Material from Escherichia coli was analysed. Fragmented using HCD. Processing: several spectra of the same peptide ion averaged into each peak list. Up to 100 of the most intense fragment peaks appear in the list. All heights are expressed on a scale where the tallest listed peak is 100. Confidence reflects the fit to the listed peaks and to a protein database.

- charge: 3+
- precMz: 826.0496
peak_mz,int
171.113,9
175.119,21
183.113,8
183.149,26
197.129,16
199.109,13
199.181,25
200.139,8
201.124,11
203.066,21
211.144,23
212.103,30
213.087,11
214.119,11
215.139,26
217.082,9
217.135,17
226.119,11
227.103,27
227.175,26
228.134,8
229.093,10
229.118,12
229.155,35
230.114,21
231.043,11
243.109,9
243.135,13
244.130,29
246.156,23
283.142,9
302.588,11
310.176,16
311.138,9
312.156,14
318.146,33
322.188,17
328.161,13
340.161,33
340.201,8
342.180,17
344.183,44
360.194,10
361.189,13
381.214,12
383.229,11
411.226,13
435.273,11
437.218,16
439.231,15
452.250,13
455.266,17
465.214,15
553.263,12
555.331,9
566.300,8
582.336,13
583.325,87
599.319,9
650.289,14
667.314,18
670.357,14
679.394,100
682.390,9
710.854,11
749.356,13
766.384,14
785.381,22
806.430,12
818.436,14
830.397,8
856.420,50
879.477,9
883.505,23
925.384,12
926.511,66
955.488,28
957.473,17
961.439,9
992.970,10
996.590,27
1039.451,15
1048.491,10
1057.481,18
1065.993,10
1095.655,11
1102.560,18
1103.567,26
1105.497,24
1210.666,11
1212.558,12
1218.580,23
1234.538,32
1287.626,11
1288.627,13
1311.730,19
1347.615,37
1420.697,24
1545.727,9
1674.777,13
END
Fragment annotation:
310.176 → y2
381.214 → y3
452.250 → y4
599.319 → y5
670.357 → y6
785.381 → y7
856.420 → y8
955.488 → y9
1102.560 → y10
Peptide call: SATN[Deamidated]GADYYLPGYFVADAFAAYK (prob. 90%)
Modifications: deamidation on N4
Formula: C117H158N24O36
Calculated monoisotopic mass: 2475.1271 Da
Share of listed intensity explained: 10%
Bonds covered: 9 of 22
Order not fixed by the main ion series: S1-Y13, Y22-K23